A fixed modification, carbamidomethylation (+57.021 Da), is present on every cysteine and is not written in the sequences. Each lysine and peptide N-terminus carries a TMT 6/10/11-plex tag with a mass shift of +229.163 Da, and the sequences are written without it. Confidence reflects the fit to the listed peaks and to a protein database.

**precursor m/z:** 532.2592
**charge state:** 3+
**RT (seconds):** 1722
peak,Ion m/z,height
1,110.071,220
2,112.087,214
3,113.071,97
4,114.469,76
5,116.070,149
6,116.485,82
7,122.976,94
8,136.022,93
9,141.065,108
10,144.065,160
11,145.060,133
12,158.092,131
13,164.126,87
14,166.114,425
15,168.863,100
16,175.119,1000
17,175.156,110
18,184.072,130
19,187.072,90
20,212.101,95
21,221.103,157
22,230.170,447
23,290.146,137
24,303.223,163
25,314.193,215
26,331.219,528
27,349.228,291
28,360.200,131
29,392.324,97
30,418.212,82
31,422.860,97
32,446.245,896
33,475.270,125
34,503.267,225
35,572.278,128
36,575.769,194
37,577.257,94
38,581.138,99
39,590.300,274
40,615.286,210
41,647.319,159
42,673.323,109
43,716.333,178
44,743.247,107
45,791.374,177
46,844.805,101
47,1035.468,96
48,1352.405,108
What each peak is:
ion	m/z
y1+ +R	175.12
y2++ +R	166.11
b1+ +T	331.22
b2+ +N[Deamidated]	446.25
b3+ +G	503.27
b4+ +S	590.30
b5+ +G	647.32
b7+ +SG	791.37
y1-NH3+	158.09
y2-NH3+	314.19
y5-NH3+	615.29
a1+	303.22
a3+	475.27
GS internal	145.06
GE internal	187.07
Imm-R-NH3	112.09
cleaved tag	230.17
Proposed peptide: TN[Deamidated]GSGSGATGEDRR
Probability correct: 95%
Modifications: deamidation on N2
Formula: C58[13C]4H104N21[15N]O27
Mass error: +0.7 ppm
Cleavages seen: 8 of 13
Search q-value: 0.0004
Taxon: Homo sapiens
Neutral mass: 1593.756 Da

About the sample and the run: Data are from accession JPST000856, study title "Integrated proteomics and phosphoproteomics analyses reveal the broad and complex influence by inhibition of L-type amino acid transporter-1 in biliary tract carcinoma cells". The sample is from Homo sapiens. Digest: trypsin. Recorded on Q Exactive.